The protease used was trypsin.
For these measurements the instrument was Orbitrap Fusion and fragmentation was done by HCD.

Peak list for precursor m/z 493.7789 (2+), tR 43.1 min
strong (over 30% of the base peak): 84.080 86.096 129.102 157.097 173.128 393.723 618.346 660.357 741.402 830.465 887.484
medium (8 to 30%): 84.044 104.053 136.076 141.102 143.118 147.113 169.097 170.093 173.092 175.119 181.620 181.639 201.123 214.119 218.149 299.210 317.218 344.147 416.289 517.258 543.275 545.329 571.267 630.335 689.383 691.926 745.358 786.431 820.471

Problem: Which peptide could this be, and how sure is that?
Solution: VGGIDEVVAK (99%)

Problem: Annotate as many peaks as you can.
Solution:
84.044,Imm-E-H2O
84.080,Imm-K-NH3
86.096,Imm-L/I
129.102,a2
147.113,y1
157.097,b2
201.123,y2-NH3
214.119,b3
218.149,y2
299.210,y3-H2O
317.218,y3
344.147,internal DEV
416.289,y4
543.275,a6
545.329,y5
571.267,b6
660.357,y6
830.465,y8
887.484,y9

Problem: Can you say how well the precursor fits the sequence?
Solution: The mass error is -1.2 ppm, as the calculated m/z is 493.7795.

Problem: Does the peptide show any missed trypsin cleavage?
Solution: No site was missed.

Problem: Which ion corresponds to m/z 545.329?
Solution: Identity of m/z 545.329: y5 - the last 5 residues (EVVAK), charge 1+.

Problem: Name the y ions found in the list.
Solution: y1, y2, y3, y4, y5, y6, y8 and y9.